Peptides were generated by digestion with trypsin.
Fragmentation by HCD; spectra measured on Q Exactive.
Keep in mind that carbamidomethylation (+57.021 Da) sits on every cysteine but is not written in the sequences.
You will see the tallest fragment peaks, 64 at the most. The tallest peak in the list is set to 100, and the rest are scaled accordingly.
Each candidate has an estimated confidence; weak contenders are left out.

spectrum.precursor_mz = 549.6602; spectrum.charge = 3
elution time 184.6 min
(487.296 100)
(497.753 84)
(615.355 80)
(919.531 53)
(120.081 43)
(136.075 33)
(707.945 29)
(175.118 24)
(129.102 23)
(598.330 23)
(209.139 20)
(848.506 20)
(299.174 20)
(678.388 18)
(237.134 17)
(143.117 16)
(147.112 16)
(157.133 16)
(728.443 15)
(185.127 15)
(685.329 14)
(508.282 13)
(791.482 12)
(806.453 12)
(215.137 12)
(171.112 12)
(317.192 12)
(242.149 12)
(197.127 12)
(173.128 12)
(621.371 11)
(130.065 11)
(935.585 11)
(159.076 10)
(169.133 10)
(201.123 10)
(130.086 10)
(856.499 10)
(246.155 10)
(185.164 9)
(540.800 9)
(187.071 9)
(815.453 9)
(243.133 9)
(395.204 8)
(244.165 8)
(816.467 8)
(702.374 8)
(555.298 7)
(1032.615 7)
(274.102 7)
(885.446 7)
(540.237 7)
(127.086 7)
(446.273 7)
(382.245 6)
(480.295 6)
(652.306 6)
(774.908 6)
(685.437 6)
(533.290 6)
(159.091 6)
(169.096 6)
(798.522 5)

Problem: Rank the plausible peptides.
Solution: SLGHIIGIGAIQGLAAR [confident, 99%]

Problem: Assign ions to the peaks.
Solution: {"int(LG-CO)": 143.117, "int(AI-CO)": 157.133, "int(LG)": 171.112, "a2": 173.128, "y1": 175.118, "int(AI)": 185.127, "b2": 201.123, "int(IQ)": 242.149, "y2": 246.155, "y3": 317.192, "b4": 395.204, "a5": 480.295, "y5": 487.296, "b5": 508.282, "y6-NH3": 598.330, "y6": 615.355, "b6": 621.371, "b7": 678.388, "y7": 728.443, "b8": 791.482, "b9": 848.506, "y9": 856.499, "b10": 919.531, "b11": 1032.615}

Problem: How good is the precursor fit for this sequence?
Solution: We calculate m/z 549.6615, so the error is -2.4 ppm.

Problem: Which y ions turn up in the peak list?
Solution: y1, y2, y3, y5, y6, y7 and y9.

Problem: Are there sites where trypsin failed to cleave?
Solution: No site was missed.

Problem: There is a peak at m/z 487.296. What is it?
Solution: Ion: y5. m/z: 487.296. Corresponds to the last 5 residues (GLAAR), charge 1+.